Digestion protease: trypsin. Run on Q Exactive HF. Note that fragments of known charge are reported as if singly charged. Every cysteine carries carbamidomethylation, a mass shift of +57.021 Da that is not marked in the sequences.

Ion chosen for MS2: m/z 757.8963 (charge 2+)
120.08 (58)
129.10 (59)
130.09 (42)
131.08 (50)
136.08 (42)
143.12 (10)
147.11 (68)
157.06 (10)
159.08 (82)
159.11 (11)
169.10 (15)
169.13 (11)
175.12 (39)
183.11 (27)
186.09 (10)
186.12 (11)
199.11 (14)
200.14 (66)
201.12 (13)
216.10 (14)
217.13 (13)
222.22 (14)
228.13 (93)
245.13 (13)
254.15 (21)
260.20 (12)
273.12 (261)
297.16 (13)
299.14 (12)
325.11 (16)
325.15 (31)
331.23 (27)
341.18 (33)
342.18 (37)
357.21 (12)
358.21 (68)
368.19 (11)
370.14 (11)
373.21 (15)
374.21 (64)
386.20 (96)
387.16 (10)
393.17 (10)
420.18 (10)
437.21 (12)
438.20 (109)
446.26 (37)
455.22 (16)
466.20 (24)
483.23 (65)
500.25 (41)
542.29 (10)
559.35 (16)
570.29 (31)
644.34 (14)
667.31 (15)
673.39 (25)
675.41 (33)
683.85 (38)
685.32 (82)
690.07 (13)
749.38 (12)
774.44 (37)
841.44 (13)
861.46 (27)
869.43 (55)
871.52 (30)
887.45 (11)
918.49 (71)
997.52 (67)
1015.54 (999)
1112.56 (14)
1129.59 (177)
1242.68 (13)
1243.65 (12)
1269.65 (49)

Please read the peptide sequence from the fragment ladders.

Precursor neutral mass is 1513.778 Da (m/z 757.8963, charge state 2+).

y ions, from the C-terminus, starting at water plus a proton (19.018):
y1 147.11: +128.09 = K
y2 260.20: +113.09 = L/I
y3 331.23: +71.03 = A
y4 446.26: +115.03 = D
y5 559.35: +113.09 = L/I
y6 673.39: +114.04 = N
y7 774.44: +101.05 = T
y8 861.46: +87.02 = S
y9 918.49: +57.03 = G
y10 1015.54: +97.05 = P
y11 1129.59: +114.05 = N
y12 1242.68: +113.09 = L/I
From the last y ion to the intact peptide (MH+): 272.11 = residues left unassigned

In the b series, reading runs from the N-terminus and begins at a proton (1.007):
b2 159.08: +158.07 = tentatively A + S, or G + T, order unknown
b3 273.12: +114.04 = N
b4 386.20: +113.08 = L/I
b5 500.25: +114.05 = N

The steps fix [gap 158.07]NLNPGSTNLDALK, where a mass stands for residues that they leave open. Mass does not tell L from I, so L stands for either.

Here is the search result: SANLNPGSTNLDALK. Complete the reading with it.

158.07 = SA (calculated 158.069)
Total: 1513.774 Da calculated, 1513.778 Da from the precursor.

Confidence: 99%
Peaks accounted for:
147.11,y1
260.20,y2
331.23,y3
446.26,y4
559.35,y5
673.39,y6
774.44,y7
861.46,y8
918.49,y9
1015.54,y10
1129.59,y11
1242.68,y12
159.08,b2
273.12,b3
386.20,b4
500.25,b5
129.10,y1-H2O
130.09,y1-NH3
997.52,y10-H2O
1112.56,y11-NH3
368.19,b4-H2O
483.23,b5-NH3
131.08,a2
245.13,a3
358.21,a4
749.38,precursor-NH3++
186.09,internal-AN
200.14,internal-NL-CO
216.10,internal-TN
228.13,internal-NL
342.18,internal-NLN
570.29,internal-PGSTNL